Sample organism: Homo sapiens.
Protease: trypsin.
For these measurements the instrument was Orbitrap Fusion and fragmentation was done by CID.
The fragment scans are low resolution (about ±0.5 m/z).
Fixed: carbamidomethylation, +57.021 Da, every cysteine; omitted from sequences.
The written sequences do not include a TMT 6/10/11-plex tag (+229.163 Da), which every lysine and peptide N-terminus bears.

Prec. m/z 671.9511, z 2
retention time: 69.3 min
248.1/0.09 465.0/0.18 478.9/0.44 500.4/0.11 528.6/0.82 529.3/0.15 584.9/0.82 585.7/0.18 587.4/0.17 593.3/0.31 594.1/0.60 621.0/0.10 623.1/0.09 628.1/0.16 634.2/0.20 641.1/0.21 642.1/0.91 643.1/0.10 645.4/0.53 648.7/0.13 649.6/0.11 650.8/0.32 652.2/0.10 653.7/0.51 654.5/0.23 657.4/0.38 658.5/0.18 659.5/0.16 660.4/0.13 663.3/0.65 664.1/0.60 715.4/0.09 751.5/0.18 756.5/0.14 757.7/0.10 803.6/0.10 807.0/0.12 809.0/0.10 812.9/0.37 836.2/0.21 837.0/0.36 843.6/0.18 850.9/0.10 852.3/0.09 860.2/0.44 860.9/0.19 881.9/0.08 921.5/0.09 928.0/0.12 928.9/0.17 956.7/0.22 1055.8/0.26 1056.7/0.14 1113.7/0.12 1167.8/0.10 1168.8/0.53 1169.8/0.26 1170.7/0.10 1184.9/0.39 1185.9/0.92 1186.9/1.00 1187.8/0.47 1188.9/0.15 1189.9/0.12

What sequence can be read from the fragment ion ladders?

The 2+ precursor at m/z 671.9511 corresponds to a neutral mass of 1341.888 Da.

b ladder (N-terminus first), start = proton (1.007):
b1 587.4: +586.4 = K(+229.16) with the terminal +229.16
b2 715.4: +128.0 = Q
b3 843.6: +128.2 = Q
b4 956.7: +113.1 = L/I
b5 1055.8: +99.1 = V
b6 1168.8: +113.0 = L/I
Remaining mass between the last b ion and MH+ - H2O: 156.1 = R

Assigned peptide KQQLVLR, theoretical mass 1341.886 Da. Note that the steps do not separate L from I.

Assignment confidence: almost certain, 98%
Ions assigned: 478.9: b(4)++; 500.4: y(4); 528.6: b(5)++; 584.9: b(6)++; 587.4: b(1); 663.3: precursor-H2O++; 715.4: b(2); 756.5: y(6); 843.6: b(3); 956.7: b(4); 1055.8: b(5); 1056.7: b(5) isotope; 1168.8: b(6); 1169.8: b(6) isotope